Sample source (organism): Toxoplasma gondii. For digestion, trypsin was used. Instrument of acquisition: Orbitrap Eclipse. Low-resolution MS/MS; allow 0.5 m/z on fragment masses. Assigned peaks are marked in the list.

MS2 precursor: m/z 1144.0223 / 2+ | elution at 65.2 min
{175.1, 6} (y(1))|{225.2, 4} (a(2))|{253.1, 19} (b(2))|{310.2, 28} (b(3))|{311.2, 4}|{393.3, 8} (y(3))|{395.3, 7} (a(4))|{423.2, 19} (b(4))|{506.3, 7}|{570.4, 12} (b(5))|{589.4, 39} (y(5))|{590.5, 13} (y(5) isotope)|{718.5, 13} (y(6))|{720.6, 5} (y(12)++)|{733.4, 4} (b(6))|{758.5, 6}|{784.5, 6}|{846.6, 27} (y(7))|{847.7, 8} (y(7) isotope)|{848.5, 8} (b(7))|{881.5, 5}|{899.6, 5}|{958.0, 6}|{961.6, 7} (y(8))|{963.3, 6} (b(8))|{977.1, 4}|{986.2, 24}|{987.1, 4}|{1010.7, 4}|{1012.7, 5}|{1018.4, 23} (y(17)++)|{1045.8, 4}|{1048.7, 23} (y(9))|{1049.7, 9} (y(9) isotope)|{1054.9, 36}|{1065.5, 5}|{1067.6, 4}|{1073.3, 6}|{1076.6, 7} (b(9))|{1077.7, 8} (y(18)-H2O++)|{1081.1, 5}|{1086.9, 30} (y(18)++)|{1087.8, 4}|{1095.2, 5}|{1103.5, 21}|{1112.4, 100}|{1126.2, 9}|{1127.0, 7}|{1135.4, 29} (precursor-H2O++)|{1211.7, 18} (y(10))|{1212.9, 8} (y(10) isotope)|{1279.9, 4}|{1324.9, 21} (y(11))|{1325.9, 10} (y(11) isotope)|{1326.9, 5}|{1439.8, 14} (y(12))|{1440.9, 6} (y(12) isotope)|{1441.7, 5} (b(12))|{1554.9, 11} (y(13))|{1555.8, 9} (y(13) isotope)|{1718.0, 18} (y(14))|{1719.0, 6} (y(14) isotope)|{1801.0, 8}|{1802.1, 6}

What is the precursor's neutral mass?
2286.030 Da = 2 × (m/z − 1.00728).

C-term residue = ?
It is arginine (R).

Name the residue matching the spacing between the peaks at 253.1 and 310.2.
That is a gap of 57.1, so it matches glycine (G) (residue mass 57.0).

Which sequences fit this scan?
1) DHGLM(+15.99)YDDLYSDKEPVFAR (prob. 99%)

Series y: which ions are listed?
y1, y3, y5, y6, y7, y8, y9, y10, y11, y12, y13, y14, y17 and y18.

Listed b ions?
b2, b3, b4, b5, b6, b7, b8, b9 and b12.